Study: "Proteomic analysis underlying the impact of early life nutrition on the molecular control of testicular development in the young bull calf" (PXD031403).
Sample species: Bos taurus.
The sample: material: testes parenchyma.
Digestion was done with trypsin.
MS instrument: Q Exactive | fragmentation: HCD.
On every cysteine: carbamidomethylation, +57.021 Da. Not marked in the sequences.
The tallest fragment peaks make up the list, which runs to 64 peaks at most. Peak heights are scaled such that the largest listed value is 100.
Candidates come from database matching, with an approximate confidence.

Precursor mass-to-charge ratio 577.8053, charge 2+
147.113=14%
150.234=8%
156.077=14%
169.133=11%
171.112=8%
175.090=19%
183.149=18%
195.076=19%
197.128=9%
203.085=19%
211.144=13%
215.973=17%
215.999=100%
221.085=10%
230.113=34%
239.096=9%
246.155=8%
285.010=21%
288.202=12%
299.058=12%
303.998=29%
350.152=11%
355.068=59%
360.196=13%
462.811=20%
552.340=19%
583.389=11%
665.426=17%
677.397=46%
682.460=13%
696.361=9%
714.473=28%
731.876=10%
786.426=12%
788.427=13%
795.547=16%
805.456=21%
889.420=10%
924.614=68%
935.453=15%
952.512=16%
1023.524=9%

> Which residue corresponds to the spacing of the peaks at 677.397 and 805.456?
Delta = 128.059; match: glutamine (Q) (residue mass 128.059).

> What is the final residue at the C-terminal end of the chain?
Residue: arginine (R).

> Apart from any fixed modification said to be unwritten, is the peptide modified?
No modifications to list.

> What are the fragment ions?
175.09 a2; 203.09 b2; 288.20 y2; 350.15 b3; 677.40 y5; 788.43 y6-NH3; 805.46 y6

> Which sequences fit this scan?
MAFQFIELR - confident, 99%